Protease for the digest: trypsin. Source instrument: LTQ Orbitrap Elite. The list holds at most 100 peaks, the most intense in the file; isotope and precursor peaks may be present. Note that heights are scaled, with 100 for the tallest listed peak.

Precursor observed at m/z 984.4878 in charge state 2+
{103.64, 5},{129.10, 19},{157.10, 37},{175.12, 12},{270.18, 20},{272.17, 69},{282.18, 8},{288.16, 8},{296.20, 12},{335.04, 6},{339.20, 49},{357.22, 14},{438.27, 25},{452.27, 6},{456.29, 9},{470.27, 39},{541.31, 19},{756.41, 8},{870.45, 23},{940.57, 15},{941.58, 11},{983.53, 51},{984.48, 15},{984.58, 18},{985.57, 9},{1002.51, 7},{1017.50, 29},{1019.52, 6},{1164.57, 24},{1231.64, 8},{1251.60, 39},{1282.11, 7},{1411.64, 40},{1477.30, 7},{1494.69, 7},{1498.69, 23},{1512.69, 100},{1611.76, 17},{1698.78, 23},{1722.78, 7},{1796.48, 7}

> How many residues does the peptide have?
It contains 17 residues.

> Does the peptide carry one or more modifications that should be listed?
Yes, carbamylation on the N-terminus and carbamidomethylation on C6.

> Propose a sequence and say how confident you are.
[Carbamyl]-IISVTC[Carbamidomethyl]SFFNSQAPTPR, probability 0.90

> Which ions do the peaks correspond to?
y1 (175.12) | y2 (272.17) | y4 (470.27) | y5 (541.31) | y7 (756.41) | y8 (870.45) | y9 (1017.50) | y10 (1164.57) | y11 (1251.60) | y12 (1411.64) | y13 (1512.69) | y14 (1611.76) | y15 (1698.78) | b1 (157.10) | b2 (270.18) | b3 (357.22) | b4 (456.29) | b13 (1498.69) | y4-H2O (452.27) | y13-H2O (1494.69) | b3-H2O (339.20) | b4-H2O (438.27) | a1 (129.10) | p^2 (984.48) | int(SVT) (288.16)

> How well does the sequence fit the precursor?
The theoretical m/z is 984.4858, which gives an error of +2.0 ppm.

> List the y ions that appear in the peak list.
y1, y2, y4, y5, y7, y8, y9, y10, y11, y12, y13, y14 and y15.

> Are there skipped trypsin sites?
Missed sites: 0.